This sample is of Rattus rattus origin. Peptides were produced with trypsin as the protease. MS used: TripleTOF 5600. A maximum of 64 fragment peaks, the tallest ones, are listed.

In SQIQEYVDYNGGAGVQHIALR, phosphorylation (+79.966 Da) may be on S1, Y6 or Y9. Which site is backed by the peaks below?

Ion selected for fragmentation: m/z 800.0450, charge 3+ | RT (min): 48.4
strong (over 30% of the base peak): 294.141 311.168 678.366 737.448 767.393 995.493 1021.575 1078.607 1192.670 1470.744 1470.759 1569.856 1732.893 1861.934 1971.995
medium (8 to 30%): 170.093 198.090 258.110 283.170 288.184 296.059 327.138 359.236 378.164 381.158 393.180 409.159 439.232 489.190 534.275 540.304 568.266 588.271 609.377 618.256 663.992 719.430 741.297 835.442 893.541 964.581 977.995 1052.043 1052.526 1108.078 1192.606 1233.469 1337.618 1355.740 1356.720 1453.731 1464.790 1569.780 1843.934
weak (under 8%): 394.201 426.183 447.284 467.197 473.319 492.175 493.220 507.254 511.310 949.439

y18++ at 995.493, y16 at 1732.893 and y17 at 1861.934: consistent with S1, not with Y6. Ion(s) y14 at 1470.744, y16 at 1732.893 and y17 at 1861.934: match for S1, no match for Y9. Site = S1; peptide = S[+79.9663]QIQEYVDYNGGAGVQHIALR.

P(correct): 99%
Labelled peaks:
b2-H3PO4: 198.090
int. QE: 258.110
b2: 296.059
b3-H3PO4: 311.168
y3: 359.236
a3: 381.158
b4-H3PO4: 439.232
y10++: 511.310
b5-H3PO4: 568.266
y5: 609.377
y13++: 678.366
y6: 737.448
p-H3PO4+++: 767.393
y8: 893.541
y9: 964.581
y18++: 995.493
y10: 1021.575
y19++: 1052.043
y11: 1078.607
y12: 1192.670
y13: 1355.740
y14-NH3: 1453.731
y14: 1470.744
y16: 1732.893
y17-H2O: 1843.934
y17: 1861.934
y18-H2O: 1971.995